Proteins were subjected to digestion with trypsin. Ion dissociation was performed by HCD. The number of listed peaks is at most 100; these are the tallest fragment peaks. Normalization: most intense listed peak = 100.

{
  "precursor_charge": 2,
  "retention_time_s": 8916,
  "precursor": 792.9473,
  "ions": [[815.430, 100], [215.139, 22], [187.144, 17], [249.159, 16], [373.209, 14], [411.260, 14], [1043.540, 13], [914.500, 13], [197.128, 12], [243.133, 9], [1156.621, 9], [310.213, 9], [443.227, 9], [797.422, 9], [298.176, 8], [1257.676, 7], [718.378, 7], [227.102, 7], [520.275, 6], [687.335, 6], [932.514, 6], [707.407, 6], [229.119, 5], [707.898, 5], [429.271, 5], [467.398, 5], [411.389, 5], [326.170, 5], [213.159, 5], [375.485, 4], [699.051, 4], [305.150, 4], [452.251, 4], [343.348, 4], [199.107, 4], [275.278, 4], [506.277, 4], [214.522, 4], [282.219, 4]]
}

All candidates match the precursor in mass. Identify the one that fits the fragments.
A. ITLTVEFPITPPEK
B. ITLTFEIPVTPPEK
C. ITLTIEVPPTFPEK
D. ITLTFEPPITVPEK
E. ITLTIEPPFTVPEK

ITLTIEVPPTFPEK (C).

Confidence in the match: 0.99
Peaks accounted for: {"a2": 187.144, "b2-H2O": 197.128, "int(PT)": 199.107, "b2": 215.139, "int(PE)": 227.102, "int(EV)": 229.119, "int(IE)": 243.133, "b3-H2O": 310.213, "int(EVP)": 326.170, "y3": 373.209, "b4-H2O": 411.260, "b4": 429.271, "int(PPTF)": 443.227, "y4": 520.275, "y6": 718.378, "y7-H2O": 797.422, "y7": 815.430, "y8": 914.500, "y9": 1043.540, "y10": 1156.621, "y11": 1257.676}